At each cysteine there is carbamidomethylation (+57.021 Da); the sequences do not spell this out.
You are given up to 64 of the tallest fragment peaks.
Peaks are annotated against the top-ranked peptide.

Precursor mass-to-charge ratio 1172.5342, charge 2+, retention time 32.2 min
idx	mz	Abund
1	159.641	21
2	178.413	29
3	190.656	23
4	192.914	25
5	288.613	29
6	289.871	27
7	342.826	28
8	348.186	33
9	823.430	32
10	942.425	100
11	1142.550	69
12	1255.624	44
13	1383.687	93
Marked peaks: 942.425 is y8+, 1142.550 is y10+, 1255.624 is y11+, 1383.687 is y13+
Likeliest peptide: TPGGCNTCLGAITVNNSTSYTR
Confidence: 60%
Precursor neutral mass: 2343.054 Da

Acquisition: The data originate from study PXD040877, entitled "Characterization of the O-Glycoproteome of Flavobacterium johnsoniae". Material from Flavobacterium johnsoniae UW101 was analysed. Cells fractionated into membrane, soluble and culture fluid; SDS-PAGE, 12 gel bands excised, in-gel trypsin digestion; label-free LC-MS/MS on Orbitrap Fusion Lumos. Sample details: strain: UW101; extract: SDS-PAGE gel bands, trypsin digest. Proteins were subjected to digestion with trypsin. Instrument used: Orbitrap Fusion Lumos.